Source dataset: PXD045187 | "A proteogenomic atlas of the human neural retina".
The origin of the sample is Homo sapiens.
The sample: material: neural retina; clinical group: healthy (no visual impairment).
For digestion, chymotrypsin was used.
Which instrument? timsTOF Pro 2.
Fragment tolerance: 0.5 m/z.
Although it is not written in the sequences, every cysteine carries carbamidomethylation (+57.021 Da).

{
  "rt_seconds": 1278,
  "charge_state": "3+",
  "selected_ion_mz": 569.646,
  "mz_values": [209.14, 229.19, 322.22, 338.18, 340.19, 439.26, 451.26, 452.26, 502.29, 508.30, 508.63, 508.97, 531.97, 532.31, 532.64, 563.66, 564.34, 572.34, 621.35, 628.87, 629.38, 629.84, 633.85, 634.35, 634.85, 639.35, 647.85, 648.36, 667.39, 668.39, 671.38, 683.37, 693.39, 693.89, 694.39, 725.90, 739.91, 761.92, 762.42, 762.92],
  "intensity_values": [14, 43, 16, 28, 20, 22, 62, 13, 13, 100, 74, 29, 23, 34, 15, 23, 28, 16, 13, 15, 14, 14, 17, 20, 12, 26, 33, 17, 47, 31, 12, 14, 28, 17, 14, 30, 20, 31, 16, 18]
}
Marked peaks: y2 at 229.19, y6 at 667.39, y11²⁺ at 572.34, y12²⁺ at 628.87, y13²⁺ at 693.39, y14²⁺ at 761.92, y14³⁺ at 508.30, y15³⁺ at 532.31, b3 at 322.22, b4 at 451.26, b5 at 564.34, b6 at 621.35, b13²⁺ at 671.38, b14²⁺ at 739.91, b4 M+1 at 452.26
Best hit: LAHEIGFGSKVTTHPL
Match probability: 99%
Modified residues: none
Formula: C78H123N21O22
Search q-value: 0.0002
Species: Homo sapiens
Observed mass: 1705.916 Da
Residues whose order the peaks leave open: F7-K10, V11-T13, P15-L16